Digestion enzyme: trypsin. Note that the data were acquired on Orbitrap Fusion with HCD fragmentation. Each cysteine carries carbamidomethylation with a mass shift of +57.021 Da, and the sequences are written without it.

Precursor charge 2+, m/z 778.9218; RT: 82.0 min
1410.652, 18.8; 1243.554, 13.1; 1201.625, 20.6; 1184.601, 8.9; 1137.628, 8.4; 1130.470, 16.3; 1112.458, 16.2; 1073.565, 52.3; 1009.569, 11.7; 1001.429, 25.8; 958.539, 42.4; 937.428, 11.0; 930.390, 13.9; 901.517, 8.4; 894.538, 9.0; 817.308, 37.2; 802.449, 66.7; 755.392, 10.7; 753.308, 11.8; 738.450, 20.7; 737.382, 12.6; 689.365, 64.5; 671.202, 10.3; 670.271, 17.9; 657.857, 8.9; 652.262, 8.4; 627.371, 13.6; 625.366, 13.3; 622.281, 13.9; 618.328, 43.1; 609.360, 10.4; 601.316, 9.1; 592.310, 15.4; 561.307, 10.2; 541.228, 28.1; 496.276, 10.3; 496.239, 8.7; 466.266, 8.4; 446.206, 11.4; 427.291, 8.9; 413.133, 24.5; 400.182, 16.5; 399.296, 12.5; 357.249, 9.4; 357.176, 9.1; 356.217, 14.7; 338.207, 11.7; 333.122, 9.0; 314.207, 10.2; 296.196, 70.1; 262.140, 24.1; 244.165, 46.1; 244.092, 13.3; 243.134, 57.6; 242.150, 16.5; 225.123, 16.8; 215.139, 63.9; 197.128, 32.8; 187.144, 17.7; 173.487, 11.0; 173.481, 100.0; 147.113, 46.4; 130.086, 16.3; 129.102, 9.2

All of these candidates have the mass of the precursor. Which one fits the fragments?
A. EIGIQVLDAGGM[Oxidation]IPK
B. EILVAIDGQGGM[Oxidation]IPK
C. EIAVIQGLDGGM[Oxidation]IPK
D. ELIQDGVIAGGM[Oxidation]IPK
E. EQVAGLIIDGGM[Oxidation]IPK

D
Matched b and y ion counts: 8 for A, 10 for B, 7 for C, 16 for D and 6 for E.

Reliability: very high
Labelled peaks:
802.449	y8+
689.365	y7+
215.139	a2+
243.134	b2+
1073.565	y11+
147.113	y1+
244.165	y2+
618.328	y6+
958.539	y10+
738.450	y8-CH4SO+
1201.625	y12+
225.123	b2-H2O+
242.150	int(IQ)
400.182	int(QDGV)
130.086	y1-NH3+
592.310	y12-H2O++
356.217	b3+
625.366	y7-CH4SO+
244.092	int(QD)
737.382	b7-H2O+
338.207	b3-H2O+
1009.569	y11-CH4SO+
755.392	b7+
561.307	y5+
357.249	y3+
129.102	y1-H2O+
357.176	int(IQD)
601.316	y12++
333.122	int(AGGM[Oxidation])
894.538	y10-CH4SO+
1184.601	y12-NH3+
657.857	y13++
466.266	b4-H2O+
901.517	y9+
1137.628	y12-CH4SO+